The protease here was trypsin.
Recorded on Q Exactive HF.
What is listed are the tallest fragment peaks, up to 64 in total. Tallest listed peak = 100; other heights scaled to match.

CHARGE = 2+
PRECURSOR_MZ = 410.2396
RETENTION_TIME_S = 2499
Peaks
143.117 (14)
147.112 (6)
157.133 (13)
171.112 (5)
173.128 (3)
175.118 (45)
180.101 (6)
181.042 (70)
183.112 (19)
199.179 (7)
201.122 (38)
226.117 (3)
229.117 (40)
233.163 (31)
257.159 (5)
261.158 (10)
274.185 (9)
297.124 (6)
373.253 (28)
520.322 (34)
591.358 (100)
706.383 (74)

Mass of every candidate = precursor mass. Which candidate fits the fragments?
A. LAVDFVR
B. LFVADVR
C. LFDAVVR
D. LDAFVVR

LDAFVVR, candidate D.

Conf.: very high
Fragment ions: 175.118 (y_1) | 201.122 (a_2) | 229.117 (b_2) | 257.159 (y_2-NH3) | 274.185 (y_2) | 373.253 (y_3) | 520.322 (y_4) | 591.358 (y_5) | 706.383 (y_6)